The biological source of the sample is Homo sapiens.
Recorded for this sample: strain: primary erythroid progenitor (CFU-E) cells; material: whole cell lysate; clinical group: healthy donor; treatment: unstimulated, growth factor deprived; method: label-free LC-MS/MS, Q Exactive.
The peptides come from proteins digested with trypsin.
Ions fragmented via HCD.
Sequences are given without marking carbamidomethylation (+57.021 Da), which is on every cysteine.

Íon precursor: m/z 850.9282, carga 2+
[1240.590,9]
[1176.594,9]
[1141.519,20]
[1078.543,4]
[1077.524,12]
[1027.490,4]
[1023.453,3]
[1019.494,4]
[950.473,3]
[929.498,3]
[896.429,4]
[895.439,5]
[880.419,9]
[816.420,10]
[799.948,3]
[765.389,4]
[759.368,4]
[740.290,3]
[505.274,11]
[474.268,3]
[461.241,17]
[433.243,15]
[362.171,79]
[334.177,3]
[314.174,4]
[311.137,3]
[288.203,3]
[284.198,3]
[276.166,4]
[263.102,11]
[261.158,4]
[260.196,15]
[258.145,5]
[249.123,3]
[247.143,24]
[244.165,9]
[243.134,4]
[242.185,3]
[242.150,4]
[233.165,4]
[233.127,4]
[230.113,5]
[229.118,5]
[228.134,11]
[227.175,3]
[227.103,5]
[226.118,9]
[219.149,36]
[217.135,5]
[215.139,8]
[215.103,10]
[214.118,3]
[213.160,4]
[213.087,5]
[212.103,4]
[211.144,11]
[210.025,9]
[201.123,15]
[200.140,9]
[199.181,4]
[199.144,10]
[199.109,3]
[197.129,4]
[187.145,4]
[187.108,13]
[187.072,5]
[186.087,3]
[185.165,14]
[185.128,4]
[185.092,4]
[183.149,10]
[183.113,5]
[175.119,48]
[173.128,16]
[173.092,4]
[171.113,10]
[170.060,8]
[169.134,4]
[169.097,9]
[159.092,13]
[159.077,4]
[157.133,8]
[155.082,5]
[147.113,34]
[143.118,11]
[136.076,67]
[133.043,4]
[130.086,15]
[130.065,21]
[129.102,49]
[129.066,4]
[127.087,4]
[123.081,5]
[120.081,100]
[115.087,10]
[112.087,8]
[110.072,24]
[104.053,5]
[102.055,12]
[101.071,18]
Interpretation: VFDVVNFDM(+15.99)INMLK - 98%
Mods: oxidation on M9 | Molecular formula: C77H121N17O22S2 | Calculated mass: 1699.8314 Da | Share of listed intensity explained: 42% | Cleavages seen: 10 of 13 | Protein: Peptidylprolyl isomerase domain and WD repeat-containing protein 1 (PPWD1, Q96BP3)
Assignments:
y1 147.113
y2 260.196
y4 505.274
y6 765.389
y7 880.419
y8 1027.490
y9 1141.519
y10 1240.590
b2 247.143
b3 362.171
b4 461.241
y1-H2O 129.102
y1-NH3 130.086
y2-H2O 242.185
y7-CH4SO 816.420
a2 219.149
a3 334.177
a4 433.243
Imm-M 104.053
Imm-F 120.081